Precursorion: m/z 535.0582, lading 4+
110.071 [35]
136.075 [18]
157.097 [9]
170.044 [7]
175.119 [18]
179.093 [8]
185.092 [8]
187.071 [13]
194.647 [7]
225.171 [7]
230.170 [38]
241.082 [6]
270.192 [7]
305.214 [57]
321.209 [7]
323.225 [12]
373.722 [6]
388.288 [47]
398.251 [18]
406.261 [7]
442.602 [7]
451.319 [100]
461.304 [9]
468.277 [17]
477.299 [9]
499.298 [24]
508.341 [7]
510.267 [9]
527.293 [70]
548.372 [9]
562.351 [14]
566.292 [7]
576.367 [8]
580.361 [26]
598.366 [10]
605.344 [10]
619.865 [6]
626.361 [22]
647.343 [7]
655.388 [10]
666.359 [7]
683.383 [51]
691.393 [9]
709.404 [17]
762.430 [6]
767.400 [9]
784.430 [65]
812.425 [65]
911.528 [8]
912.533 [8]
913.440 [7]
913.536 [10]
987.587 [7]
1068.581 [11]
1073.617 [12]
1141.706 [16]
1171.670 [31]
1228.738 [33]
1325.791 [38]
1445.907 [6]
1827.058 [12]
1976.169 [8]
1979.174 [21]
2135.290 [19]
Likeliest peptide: RIQEVGEPSK[TMTpro]EEK[TMTpro] [high, 99%]
Elemental formula: C80[13C]14H159N21[15N]4O30
Calculated mass: 2136.2036 Da
Mass error: +0.1 ppm
Intensity explained: 59%
From protein: Translocation protein SEC62 (Sec62, Q8BU14)
Protein positions: 10-22
Observed mass: 2136.204 Da
Order taken from the database: R1-I2
Peak assignments: 451.319: y(1) +K[TMTpro]; 580.361: y(2) +E; 709.404: y(3) +E; 1141.706: y(4) +K[TMTpro]; 1228.738: y(5) +S; 1325.791: y(6) +P; 442.602: y(6)³⁺; 270.192: b(2) +RI; 398.251: b(3) +Q; 527.293: b(4) +E; 626.361: b(5) +V; 683.383: b(6) +G; 812.425: b(7) +E; 562.351: y(2)-H2O; 691.393: y(3)-H2O; 510.267: b(4)-NH3; 666.359: b(6)-NH3; 499.298: a(4); 598.366: a(5); 655.388: a(6); 784.430: a(7); 157.097: internal VG; 185.092: internal PS; 187.071: internal GE; 305.214: whole tag

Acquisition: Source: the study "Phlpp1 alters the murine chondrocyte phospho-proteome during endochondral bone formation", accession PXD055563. Biological source: Mus musculus. Sample details: material: chondrocytes; extract: total protein (unenriched); fraction: 05. The sample was digested using trypsin. Acquisition was done on Orbitrap Fusion Lumos.